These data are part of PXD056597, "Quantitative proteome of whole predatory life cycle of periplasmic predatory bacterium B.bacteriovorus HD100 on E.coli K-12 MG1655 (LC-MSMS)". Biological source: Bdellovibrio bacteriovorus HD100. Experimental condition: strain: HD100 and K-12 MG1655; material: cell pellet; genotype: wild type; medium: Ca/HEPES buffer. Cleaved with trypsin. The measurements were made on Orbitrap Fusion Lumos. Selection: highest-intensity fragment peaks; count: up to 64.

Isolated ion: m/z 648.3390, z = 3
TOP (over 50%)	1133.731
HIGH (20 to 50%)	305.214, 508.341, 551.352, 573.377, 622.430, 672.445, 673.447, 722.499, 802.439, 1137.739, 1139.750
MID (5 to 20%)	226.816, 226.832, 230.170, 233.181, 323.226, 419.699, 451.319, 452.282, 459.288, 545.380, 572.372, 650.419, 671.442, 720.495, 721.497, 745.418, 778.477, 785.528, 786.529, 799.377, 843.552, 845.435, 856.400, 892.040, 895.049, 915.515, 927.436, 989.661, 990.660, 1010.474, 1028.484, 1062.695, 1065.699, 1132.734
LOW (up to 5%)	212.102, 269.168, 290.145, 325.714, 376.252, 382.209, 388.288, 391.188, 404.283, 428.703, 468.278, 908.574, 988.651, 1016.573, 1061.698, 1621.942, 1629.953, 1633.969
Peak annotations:
y2 +DR	290.145
y7	745.418
y8 +G	802.439
y9 +L	915.515
y10 +T	1016.573
b1 +[+304.2071]-Y	468.278
b4 +DDT	799.377
b5 +G	856.400
b6 +A	927.436
b7 +T	1028.484
b7-H2O	1010.474
intact tag	305.214
Hits:
1. [+304.2071]-YDDTGATLGAAVTIDR	90%
PTMs: a TMTpro tag on the N-terminus
Chemical formula: C77[13C]7H136N20[15N]2O30
Theoretical neutral mass: 1941.9968 Da
Precursor mass error: -0.9 ppm
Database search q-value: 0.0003
From protein: Cell wall surface anchor family protein (Bd3182, Q6MIH5)
Protein's organism: Bdellovibrio bacteriovorus
Measured neutral mass: 1941.995 Da